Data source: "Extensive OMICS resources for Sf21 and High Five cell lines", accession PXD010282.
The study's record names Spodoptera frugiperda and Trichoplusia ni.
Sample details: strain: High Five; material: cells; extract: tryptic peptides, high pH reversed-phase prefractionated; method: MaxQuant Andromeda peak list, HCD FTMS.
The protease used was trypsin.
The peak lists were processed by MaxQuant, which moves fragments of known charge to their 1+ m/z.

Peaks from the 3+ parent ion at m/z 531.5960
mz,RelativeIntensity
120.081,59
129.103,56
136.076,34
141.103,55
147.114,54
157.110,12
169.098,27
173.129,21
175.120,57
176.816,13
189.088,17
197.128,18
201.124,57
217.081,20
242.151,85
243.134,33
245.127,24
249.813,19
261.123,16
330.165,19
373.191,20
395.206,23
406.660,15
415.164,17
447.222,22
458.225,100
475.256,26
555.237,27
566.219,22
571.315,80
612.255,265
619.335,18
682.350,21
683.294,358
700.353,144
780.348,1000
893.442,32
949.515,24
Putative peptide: TDLQIELPAGC(cam)YGR
Reliability: very strong
Could also be: n/a
Molecular formula: C68H109N19O23S | Theoretical neutral mass: 1591.7664 Da | Precursor error: -0.2 ppm | Intensity explained: 83% | Cleavages seen: 11 of 13 | From protein: Deoxyuridine 5'-triphosphate nucleotidohydrolase (LOC113499695, A0A7E5W6C9) | Position in protein: 49-62 | Protein's organism: Trichoplusia ni
What each peak is: 175.120 [y1] | 395.206 [y3] | 555.237 [y4] | 612.255 [y5] | 683.294 [y6] | 780.348 [y7] | 893.442 [y8] | 447.222 [y8(2+)] | 217.081 [b2] | 330.165 [b3] | 458.225 [b4] | 571.315 [b5] | 700.353 [b6] | 157.110 [y1-H2O] | 682.350 [b6-H2O] | 189.088 [a2] | 141.103 [int PA-CO] | 169.098 [int PA] | 242.151 [int LQ] | 243.134 [int IE] | 136.076 [Y immonium]